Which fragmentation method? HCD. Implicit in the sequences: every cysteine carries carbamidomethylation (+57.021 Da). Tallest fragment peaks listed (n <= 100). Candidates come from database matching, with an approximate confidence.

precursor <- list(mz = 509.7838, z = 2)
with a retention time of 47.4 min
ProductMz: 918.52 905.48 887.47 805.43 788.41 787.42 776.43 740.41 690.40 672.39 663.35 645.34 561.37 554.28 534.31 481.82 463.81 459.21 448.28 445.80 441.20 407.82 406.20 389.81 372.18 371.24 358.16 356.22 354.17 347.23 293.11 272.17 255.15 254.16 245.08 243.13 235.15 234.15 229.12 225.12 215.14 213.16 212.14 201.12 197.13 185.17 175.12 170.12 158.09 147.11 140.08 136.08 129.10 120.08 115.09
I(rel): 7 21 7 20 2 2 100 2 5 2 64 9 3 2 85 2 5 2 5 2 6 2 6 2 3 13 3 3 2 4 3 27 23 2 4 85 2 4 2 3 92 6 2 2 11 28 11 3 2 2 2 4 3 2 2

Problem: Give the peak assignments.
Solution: 175.12 y1 +R, 272.17 y2 +P, 371.24 y3 +V, 534.31 y4 +Y, 663.35 y5 +E, 776.43 y6 +I, 905.48 y7 +E, 243.13 b2 +IE, 356.22 b3 +I, 158.09 y1-NH3, 254.16 y2-H2O, 255.15 y2-NH3, 645.34 y5-H2O, 887.47 y7-H2O, 225.12 b2-H2O, 215.14 a2, 197.13 int(VP), 293.11 int(EY), 354.17 int(EIE-H2O), 372.18 int(EIE), 406.20 int(IEY), 136.08 immonium Y

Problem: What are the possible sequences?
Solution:
  IEIEYVPR (confidence 0.99)

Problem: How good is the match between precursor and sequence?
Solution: By calculation the m/z is 509.7820, which means an error of +3.5 ppm.

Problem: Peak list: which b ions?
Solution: b2 and b3.

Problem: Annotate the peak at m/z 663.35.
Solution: m/z 663.35 is y5: the last 5 residues (EYVPR), charge 1+.